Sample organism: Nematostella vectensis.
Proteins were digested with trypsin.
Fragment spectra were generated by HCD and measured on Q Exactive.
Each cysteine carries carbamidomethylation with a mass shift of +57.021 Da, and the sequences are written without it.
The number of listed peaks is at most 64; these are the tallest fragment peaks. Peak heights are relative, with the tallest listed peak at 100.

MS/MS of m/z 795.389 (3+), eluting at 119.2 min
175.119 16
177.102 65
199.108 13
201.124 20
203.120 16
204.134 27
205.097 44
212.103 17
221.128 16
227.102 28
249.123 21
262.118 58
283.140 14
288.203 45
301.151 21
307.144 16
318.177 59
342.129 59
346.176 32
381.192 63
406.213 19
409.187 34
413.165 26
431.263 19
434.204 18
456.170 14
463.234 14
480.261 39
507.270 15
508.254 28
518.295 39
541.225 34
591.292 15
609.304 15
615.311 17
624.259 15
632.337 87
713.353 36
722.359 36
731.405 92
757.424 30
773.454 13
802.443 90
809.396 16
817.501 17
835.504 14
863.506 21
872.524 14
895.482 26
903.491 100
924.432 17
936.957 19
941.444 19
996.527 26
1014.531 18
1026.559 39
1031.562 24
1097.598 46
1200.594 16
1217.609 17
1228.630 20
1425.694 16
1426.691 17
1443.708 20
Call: GFGFVTFANPEDAQTAVNSLNGK
Chance of being right: 0.99
PTMs: none
Formula: C106H158N28O35
Calculated monoisotopic mass: 2383.1444 Da
Organism: Nematostella vectensis
Measured neutral mass: 2383.145 Da
Fragment matches: 177.10 a2, 199.11 PE-CO internal, 201.12 VT internal, 204.13 y2, 205.10 b2, 212.10 NP internal, 221.13 TF-CO internal, 227.10 PE internal, 249.12 TF internal, 262.12 b3, 283.14 ANP internal, 301.15 y3-NH3, 318.18 y3, 342.13 PED internal, 381.19 a4, 409.19 b4, 413.17 PEDA internal, 431.26 y4, 434.20 TFAN internal, 456.17 NPED internal, 480.26 a5, 507.27 y10-H2O^2, 508.25 b5, 518.30 y5, 541.23 PEDAQ internal, 591.29 b6-H2O, 609.30 b6, 615.31 y6-NH3, 632.34 y6, 713.35 y14-H2O^2, 722.36 y14^2, 731.41 y7, 802.44 y8, 809.40 b8-H2O, 903.49 y9, 924.43 b9-NH3, 941.44 b9, 1014.53 y10-NH3, 1200.59 y12-NH3, 1217.61 y12, 1425.69 y14-H2O, 1426.69 y14-NH3, 1443.71 y14